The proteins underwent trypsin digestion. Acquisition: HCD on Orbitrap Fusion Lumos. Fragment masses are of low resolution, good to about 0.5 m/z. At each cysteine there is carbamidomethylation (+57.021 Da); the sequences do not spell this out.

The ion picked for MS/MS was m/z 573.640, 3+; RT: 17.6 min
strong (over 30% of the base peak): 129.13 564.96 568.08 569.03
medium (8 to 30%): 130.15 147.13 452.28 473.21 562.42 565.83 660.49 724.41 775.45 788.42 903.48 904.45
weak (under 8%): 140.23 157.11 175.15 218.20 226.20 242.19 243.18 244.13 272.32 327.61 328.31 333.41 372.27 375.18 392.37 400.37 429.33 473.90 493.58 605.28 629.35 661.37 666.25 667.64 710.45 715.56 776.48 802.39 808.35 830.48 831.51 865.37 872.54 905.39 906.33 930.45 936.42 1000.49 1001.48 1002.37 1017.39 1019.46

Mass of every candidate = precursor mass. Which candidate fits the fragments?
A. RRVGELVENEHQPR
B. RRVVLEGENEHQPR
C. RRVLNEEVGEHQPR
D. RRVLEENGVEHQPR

D = RRVLEENGVEHQPR.

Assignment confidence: almost certain
Identified fragments:
175.15	y1 +R
272.32	y2 +P
400.37	y3 +Q
666.25	y5 +EH
936.42	y8 +NGV
392.37	b6++
660.49	b11++
724.41	b12++ +Q
129.13	a1
568.08	parent-H2O+++